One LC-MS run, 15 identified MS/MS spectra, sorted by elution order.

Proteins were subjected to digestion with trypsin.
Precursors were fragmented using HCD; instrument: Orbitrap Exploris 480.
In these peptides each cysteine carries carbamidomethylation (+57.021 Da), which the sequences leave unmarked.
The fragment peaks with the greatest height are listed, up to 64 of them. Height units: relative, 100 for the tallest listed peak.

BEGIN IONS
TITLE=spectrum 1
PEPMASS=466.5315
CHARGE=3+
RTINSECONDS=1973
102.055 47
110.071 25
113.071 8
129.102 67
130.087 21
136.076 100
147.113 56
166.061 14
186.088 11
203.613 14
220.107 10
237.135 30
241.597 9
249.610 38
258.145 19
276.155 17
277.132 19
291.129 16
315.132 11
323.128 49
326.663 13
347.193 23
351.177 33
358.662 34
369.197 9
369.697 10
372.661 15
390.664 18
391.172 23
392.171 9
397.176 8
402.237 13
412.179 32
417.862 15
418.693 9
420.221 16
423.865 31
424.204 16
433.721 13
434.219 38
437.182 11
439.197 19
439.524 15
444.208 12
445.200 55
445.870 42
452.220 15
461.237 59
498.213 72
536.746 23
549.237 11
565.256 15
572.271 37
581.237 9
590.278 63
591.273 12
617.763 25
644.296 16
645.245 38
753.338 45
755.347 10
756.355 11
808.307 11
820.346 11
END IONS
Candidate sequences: {"VHNM[Oxidation]M[Oxidation]YENAEK": 0.99}
Calculated mass: 1396.5751 Da; Precursor error: -1.8 ppm; Cleavages seen: 9 of 10; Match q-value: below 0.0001
Labelled peaks:
Imm-E	102.055
Imm-H	110.071
y1-H2O	129.102
y1-NH3	130.087
Imm-Y	136.076
y1	147.113
internal NA	186.088
b2	237.135
b4²⁺	249.610
y2-H2O	258.145
y2	276.155
internal ENA	315.132
b5²⁺	323.128
y3	347.193
b3	351.177
y4-NH3	444.208
prec-CH4SO³⁺	445.200
y4	461.237
b4	498.213
y5-H2O	572.271
y9²⁺	581.237
y5	590.278
b5	645.245
y6	753.338
b6	808.307

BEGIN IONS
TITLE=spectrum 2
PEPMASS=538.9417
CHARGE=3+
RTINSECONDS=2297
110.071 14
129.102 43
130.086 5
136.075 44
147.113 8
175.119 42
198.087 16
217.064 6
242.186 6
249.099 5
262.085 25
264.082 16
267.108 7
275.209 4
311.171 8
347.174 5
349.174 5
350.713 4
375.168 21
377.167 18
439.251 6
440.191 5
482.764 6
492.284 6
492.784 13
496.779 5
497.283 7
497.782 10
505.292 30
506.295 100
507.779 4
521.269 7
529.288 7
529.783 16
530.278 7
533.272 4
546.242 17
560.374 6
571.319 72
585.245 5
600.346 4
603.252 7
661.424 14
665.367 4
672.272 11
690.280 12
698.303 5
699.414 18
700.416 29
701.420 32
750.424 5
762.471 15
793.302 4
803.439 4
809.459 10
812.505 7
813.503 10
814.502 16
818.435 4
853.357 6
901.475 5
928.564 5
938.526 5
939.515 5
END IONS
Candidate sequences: {"HGTGSYSYTTATLKK": 0.99}
Calculated mass: 1613.8049 Da; Precursor error: -1.0 ppm; Cleavages seen: 8 of 14; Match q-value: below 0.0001
Labelled peaks:
Imm-H	110.071
y1-H2O	129.102
y1-NH3	130.086
Imm-Y	136.075
y1	147.113
y2	275.209
b5	440.191
y9-H2O²⁺	497.782
prec-NH3³⁺	533.272
y5	560.374
b6-H2O	585.245
b6	603.252
y6	661.424
b7-H2O	672.272
b7	690.280
y7	762.471
b8	853.357

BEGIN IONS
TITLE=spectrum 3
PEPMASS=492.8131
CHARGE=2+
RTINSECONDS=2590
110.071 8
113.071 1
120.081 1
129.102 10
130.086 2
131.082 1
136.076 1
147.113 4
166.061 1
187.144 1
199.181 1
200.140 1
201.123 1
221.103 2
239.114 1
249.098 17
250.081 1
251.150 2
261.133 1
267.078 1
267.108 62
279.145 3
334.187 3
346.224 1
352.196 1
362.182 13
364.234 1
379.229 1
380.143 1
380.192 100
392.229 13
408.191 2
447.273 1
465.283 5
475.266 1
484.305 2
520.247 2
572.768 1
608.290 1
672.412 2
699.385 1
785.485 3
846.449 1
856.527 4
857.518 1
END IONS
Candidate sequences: {"KALGQLNIK": 0.90}
Calculated mass: 983.6128 Da; Precursor error: -1.1 ppm; Cleavages seen: 4 of 8; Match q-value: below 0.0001
Labelled peaks:
y1-H2O	129.102
y1-NH3	130.086
y1	147.113
b2	200.140
prec-NH3²⁺	484.305
y6	672.412
y7	785.485
y8	856.527

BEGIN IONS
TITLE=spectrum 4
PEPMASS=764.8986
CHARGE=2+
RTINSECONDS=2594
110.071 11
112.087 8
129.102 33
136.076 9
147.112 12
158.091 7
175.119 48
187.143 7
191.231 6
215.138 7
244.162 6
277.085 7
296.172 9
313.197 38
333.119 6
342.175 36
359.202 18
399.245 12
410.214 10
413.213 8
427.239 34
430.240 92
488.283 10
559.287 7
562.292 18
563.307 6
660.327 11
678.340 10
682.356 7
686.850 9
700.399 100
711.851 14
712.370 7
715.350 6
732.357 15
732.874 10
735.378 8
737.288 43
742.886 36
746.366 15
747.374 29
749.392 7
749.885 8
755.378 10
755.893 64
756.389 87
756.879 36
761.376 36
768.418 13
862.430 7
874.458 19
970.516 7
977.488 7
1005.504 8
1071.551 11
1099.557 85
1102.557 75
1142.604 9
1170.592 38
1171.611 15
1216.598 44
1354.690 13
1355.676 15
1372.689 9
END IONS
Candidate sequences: {"VGRNPMITTEAPSR": 0.99}
Calculated mass: 1527.7828 Da; Precursor error: -0.1 ppm; Cleavages seen: 12 of 13; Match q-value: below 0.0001
Labelled peaks:
Imm-R-NH3	112.087
a2	129.102
y1-NH3	158.091
y1	175.119
internal IT-CO	187.143
internal IT	215.138
b3-NH3	296.172
b3	313.197
y3-NH3	342.175
y3	359.202
a4	399.245
b4-NH3	410.214
y4-NH3	413.213
b4	427.239
y4	430.240
y5	559.287
y6	660.327
y12-NH3²⁺	678.340
y12²⁺	686.850
y13²⁺	715.350
prec-H2O²⁺	755.893
prec-NH3²⁺	756.389
y7	761.376
b7	768.418
y8	874.458
b9	970.516
y9	1005.504
b10	1099.557
y10	1102.557
a11	1142.604
b11	1170.592
y11	1216.598
b13	1354.690
y12-NH3	1355.676
y12	1372.689

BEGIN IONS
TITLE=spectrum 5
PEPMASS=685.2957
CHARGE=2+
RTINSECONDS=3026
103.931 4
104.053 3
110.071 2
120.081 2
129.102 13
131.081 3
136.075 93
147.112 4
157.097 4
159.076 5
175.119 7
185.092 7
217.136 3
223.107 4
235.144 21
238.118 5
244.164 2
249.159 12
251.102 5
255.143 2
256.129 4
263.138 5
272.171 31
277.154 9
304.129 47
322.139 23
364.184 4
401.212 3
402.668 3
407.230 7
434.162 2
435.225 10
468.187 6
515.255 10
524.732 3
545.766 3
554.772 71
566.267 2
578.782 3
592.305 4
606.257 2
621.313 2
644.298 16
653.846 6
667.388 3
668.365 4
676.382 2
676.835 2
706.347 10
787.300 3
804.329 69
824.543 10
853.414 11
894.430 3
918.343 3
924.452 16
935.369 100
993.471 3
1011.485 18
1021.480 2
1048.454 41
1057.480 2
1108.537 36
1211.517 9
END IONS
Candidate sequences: {"ASYLMCENEPR": 0.99}
Calculated mass: 1368.5802 Da; Precursor error: -2.5 ppm; Cleavages seen: 9 of 10; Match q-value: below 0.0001
Labelled peaks:
Imm-M	104.053
a2	131.081
Imm-Y	136.075
b2	159.076
y1	175.119
internal SY-CO	223.107
internal YL-CO	249.159
internal SY	251.102
y2-NH3	255.143
y2	272.171
internal YL	277.154
b3-H2O	304.129
b3	322.139
internal SYL	364.184
y3	401.212
y6²⁺	402.668
a4	407.230
b4	435.225
y7²⁺	468.187
y4	515.255
y8²⁺	524.732
b5	566.267
y9²⁺	606.257
y5	644.298
y6-NH3	787.300
y6	804.329
y7-NH3	918.343
y7	935.369
y8	1048.454
y9	1211.517
Likely co-fragmented peptide: YVPSAFNSQTTR [z=2] - b2 263.138, y5 592.305, y6 706.347, y7 853.414, y8 924.452, y9 1011.485, y10 1108.537

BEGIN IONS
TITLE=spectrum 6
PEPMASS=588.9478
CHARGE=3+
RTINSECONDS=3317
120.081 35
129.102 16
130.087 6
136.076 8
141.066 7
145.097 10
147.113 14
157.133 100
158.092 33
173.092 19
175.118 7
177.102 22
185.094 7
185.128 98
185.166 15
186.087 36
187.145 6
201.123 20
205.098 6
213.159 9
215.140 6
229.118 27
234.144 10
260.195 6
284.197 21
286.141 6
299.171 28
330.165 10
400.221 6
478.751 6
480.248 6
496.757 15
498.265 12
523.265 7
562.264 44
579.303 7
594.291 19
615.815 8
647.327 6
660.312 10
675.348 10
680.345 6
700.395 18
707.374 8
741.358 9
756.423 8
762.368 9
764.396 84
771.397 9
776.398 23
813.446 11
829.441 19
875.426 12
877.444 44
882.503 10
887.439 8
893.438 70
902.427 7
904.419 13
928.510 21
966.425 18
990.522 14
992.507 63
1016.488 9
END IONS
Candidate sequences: {"GFSNETIENIHNAYR": 0.90}
Calculated mass: 1763.8227 Da; Precursor error: -0.6 ppm; Cleavages seen: 8 of 14; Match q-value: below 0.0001
Labelled peaks:
Imm-F	120.081
Imm-Y	136.076
y1-NH3	158.092
y1	175.118
a2	177.102
b2	205.098
y4	523.265
y10²⁺	615.815
y5	660.312
y11²⁺	680.345
y7	887.439
y8	1016.488
Likely co-fragmented peptide: AIVEGINM[Oxidation]VSK [z=2] - y1 147.113, b2 185.128, y2 234.144, b3 284.197, y4 480.248, y5 594.291, y6 707.374, y7 764.396, y8 893.438, y9 992.507

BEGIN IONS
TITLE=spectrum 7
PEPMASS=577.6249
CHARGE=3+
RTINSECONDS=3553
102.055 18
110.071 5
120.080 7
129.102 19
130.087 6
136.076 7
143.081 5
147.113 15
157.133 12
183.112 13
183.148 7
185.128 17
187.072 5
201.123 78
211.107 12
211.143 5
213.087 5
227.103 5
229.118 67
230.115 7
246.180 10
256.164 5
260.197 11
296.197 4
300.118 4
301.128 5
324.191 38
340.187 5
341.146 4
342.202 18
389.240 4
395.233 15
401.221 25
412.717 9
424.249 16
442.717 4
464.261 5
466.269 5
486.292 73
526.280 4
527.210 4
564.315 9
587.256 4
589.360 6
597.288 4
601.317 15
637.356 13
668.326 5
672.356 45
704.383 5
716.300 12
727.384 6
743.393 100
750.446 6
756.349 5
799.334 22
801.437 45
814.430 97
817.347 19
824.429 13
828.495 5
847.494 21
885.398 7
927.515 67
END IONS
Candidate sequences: {"HYQTGETIPDSLIEK": 0.98}
Calculated mass: 1729.8523 Da; Precursor error: +0.3 ppm; Cleavages seen: 10 of 14; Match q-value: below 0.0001
Labelled peaks:
Imm-E	102.055
Imm-H	110.071
y1-H2O	129.102
y1-NH3	130.087
Imm-Y	136.076
y1	147.113
b2	301.128
y3	389.240
y7²⁺	401.221
b5	587.256
y5	589.360
y11²⁺	601.317
y6	704.383
b6	716.300
b7-H2O	799.334
y7	801.437
b7	817.347
Likely co-fragmented peptide: EVLAAADPELK [z=2] - b2 229.118, y2 260.197, b3 342.202, y4 486.292, y6 672.356, y7 743.393, y8 814.430, y9 927.515

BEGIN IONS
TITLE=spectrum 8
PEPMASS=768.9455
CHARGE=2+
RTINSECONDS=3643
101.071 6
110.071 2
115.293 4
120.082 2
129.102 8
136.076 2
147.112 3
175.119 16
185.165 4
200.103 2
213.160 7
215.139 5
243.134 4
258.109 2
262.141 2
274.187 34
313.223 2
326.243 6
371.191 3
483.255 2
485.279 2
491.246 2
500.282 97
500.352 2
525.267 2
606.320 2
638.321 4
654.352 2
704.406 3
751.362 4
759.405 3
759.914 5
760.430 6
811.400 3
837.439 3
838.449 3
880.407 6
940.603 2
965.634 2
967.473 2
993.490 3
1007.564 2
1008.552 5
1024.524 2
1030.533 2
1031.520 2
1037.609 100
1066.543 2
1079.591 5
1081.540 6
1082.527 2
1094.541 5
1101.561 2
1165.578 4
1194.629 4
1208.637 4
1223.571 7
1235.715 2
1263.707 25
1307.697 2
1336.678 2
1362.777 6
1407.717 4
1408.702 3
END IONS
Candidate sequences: {"VILIGNVGRDPEVR": 0.90}
Calculated mass: 1535.8784 Da; Precursor error: -1.3 ppm; Cleavages seen: 5 of 13; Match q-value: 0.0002
Labelled peaks:
y1	175.119
a2	185.165
b2	213.160
y2	274.187
b3	326.243
y4-NH3	483.255
y4	500.282
y12-NH3²⁺	654.352
prec-NH3²⁺	760.430
y7-NH3	811.400
y9-NH3	1024.524
b10	1037.609
y10-NH3	1081.540
y11-NH3	1194.629
a12	1235.715
b12	1263.707
y12-NH3	1307.697
b13	1362.777

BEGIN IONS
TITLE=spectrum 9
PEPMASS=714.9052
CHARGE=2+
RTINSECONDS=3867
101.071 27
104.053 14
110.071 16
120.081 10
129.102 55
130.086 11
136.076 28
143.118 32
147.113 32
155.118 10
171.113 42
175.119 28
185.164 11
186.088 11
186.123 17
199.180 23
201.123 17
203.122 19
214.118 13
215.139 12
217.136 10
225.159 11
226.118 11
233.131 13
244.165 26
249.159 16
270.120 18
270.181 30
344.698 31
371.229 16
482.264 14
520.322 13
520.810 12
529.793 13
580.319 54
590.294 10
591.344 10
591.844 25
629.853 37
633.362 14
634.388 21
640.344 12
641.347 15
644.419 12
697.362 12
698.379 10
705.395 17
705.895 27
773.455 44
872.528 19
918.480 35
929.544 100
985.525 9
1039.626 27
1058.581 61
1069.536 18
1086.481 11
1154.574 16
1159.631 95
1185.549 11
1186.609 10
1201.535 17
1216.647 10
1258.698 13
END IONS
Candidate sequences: {"GLVTEGVEEVIKR": 0.99}
Calculated mass: 1427.7984 Da; Precursor error: -1.8 ppm; Cleavages seen: 7 of 12; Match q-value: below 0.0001
Labelled peaks:
a2	143.118
b2	171.113
y1	175.119
internal VT	201.123
b3	270.181
b4	371.229
b5-H2O	482.264
y9²⁺	529.793
y10²⁺	580.319
y11²⁺	629.853
prec-H2O²⁺	705.895
y6	773.455
y7	872.528
y8	929.544
y9	1058.581
y10	1159.631
y11	1258.698

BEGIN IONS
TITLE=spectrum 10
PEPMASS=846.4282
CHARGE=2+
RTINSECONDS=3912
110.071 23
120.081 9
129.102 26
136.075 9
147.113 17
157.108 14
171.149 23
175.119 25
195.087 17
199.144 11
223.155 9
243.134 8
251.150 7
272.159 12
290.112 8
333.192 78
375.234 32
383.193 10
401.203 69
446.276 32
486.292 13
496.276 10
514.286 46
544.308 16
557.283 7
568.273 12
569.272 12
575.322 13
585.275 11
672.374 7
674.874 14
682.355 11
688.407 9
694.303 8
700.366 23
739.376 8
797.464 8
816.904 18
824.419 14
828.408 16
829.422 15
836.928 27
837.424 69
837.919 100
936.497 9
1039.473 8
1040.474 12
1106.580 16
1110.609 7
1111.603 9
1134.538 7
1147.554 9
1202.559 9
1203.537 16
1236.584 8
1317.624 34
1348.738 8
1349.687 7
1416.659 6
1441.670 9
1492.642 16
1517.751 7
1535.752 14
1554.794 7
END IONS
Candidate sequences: {"RPVMNTENLFDTVR": 0.90}
Calculated mass: 1690.8461 Da; Precursor error: -2.5 ppm; Cleavages seen: 4 of 13; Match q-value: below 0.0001
Labelled peaks:
Imm-F	120.081
y1-H2O	157.108
y1	175.119
y3	375.234
b7	828.408
prec-H2O²⁺	837.424
prec-NH3²⁺	837.919
b11	1317.624
b13	1517.751
y13	1535.752
Likely co-fragmented peptide: HGYNIGLSGFTPAGTAK [z=2] - y1 147.113, b2 195.087, y6 544.308, b5 585.275, y12 1106.580, b11 1147.554

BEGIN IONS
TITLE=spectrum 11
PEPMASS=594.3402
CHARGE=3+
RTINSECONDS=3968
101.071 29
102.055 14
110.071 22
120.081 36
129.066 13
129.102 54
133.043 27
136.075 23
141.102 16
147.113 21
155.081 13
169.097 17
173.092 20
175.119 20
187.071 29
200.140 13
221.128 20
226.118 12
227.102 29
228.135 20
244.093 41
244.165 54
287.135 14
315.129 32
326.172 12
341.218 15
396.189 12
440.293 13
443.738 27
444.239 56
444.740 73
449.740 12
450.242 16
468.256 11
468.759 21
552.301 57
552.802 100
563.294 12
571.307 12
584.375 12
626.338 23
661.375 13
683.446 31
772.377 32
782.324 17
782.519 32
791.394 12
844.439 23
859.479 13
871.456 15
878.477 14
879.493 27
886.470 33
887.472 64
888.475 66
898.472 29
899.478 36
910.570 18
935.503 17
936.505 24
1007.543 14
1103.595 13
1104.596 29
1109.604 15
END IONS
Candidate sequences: {"AKEEISNVQVVQLVPK": 0.90}
Calculated mass: 1780.0094 Da; Precursor error: -6.0 ppm; Cleavages seen: 9 of 15; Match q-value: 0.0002
Labelled peaks:
Imm-Q	101.071
Imm-E	102.055
y1-H2O	129.102
y1	147.113
b2	200.140
y2	244.165
b5	571.307
y5	584.375
y6	683.446
b7	772.377
y7	782.519
b8	871.456
y8	910.570
Likely co-fragmented peptide: AGDAITFPAGPEGAHVIR [z=3] - b2 129.066, y1 175.119, b3 244.093, b4 315.129, y8 878.477, y9 935.503, y11 1103.595

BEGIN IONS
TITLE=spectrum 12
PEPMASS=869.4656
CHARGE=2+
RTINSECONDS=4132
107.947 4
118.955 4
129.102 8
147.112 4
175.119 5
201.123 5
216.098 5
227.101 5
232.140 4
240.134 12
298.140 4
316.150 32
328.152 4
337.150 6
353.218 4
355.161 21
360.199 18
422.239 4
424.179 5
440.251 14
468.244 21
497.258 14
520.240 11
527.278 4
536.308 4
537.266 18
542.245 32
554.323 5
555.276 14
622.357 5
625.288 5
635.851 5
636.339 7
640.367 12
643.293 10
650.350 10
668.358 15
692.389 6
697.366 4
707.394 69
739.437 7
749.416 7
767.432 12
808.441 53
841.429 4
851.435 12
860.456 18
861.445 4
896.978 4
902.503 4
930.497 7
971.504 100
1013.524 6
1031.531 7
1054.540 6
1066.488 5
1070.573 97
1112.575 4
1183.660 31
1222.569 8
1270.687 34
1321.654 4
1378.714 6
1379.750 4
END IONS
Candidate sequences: {"[Gln->pyro-Glu]-QKDLSIVYTPLHGAGR": 0.99}
Calculated mass: 1736.9210 Da; Precursor error: -2.5 ppm; Cleavages seen: 12 of 15; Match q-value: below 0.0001
Labelled peaks:
y1	175.119
internal LS	201.123
y2	232.140
b2	240.134
internal DLS-H2O	298.140
internal DLS	316.150
b3-H2O	337.150
b3	355.161
y4	360.199
a4	440.251
b4	468.244
y5	497.258
y10-NH3²⁺	527.278
b5-H2O	537.266
b5	555.276
y12²⁺	635.851
a6	640.367
b6-H2O	650.350
b6	668.358
y13²⁺	692.389
y7	707.394
a7	739.437
b7-H2O	749.416
b7	767.432
y8	808.441
prec-H2O²⁺	860.456
a8	902.503
b8	930.497
y9	971.504
b9-H2O	1013.524
b9	1031.531
y10	1070.573
y11	1183.660
y12	1270.687

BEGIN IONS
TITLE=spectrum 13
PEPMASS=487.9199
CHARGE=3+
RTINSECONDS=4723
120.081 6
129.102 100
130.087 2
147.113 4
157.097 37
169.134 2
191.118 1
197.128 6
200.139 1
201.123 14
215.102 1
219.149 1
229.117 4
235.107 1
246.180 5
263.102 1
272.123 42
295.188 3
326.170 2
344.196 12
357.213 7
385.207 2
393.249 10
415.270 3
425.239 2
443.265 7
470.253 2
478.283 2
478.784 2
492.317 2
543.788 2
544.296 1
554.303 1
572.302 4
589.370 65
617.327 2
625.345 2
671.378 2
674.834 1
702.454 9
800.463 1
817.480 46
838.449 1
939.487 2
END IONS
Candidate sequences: {"IDFFTNVAHEIR": 0.90}
Calculated mass: 1460.7412 Da; Precursor error: -2.3 ppm; Cleavages seen: 7 of 11; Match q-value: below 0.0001
Labelled peaks:
Imm-F	120.081
a2	201.123
b2	229.117
y8²⁺	470.253
y9²⁺	543.788
y4	554.303
y10²⁺	617.327
y5	625.345
y11²⁺	674.834
y7	838.449
y8	939.487
Likely co-fragmented peptide: GVDIPVFVK [z=2] - y1 147.113, b2 157.097, y2 246.180, b3 272.123, b4 385.207, y3 393.249, y4 492.317, y5 589.370, y6 702.454, y7 817.480

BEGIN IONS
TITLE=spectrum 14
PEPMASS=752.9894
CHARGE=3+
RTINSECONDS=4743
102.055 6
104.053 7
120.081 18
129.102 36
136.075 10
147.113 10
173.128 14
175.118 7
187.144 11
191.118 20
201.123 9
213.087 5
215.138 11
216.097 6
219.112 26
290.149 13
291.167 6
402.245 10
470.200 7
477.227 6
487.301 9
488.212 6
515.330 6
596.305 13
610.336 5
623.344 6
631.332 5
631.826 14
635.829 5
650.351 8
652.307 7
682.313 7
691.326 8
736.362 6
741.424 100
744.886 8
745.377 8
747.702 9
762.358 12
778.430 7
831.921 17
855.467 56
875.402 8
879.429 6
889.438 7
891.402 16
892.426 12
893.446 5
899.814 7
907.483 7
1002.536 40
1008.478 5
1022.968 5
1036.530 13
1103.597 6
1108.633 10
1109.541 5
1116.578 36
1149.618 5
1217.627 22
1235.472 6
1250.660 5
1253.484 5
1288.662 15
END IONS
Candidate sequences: {"YDTMHGQFDGTIEADVENSK": 0.90}
Calculated mass: 2255.9641 Da; Precursor error: -7.8 ppm; Cleavages seen: 6 of 19; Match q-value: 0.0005
Labelled peaks:
Imm-E	102.055
Imm-M	104.053
Imm-F	120.081
y1-H2O	129.102
Imm-Y	136.075
y1	147.113
y4	477.227
y6	691.326
y7	762.358
y8	891.402
b11-H2O	1235.472
b11	1253.484
Likely co-fragmented peptide: AFATNFNPEINIR [z=2] - y1 175.118, b2 219.112, b3 290.149, y3 402.245, y4 515.330, b6 652.307, y6 741.424, y7 855.467, y8 1002.536, y9 1116.578, y10 1217.627, y11 1288.662

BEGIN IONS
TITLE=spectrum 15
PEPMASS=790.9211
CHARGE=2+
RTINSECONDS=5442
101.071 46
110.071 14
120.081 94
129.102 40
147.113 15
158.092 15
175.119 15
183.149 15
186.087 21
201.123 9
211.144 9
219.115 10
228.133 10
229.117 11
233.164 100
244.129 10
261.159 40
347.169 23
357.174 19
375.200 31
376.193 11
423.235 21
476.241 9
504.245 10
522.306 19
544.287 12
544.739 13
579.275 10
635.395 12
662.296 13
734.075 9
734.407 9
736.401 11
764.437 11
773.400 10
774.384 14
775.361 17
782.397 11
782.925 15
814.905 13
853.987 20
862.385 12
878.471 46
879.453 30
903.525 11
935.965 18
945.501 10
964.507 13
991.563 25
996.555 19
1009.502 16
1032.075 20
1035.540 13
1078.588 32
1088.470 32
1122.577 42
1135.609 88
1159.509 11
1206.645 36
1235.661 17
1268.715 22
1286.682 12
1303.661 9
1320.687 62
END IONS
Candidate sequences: {"FINAGSINEIVFTR": 0.99}
Calculated mass: 1579.8358 Da; Precursor error: -5.2 ppm; Cleavages seen: 10 of 13; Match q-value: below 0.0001
Labelled peaks:
Imm-F	120.081
y1-NH3	158.092
y1	175.119
internal NA	186.087
internal SI	201.123
internal IN	228.133
a2	233.164
b2	261.159
internal INE	357.174
b3	375.200
y3	423.235
y4	522.306
y6	764.437
y7	878.471
y8	991.563
y9	1078.588
y10	1135.609
y11	1206.645
y12-NH3	1303.661
y12	1320.687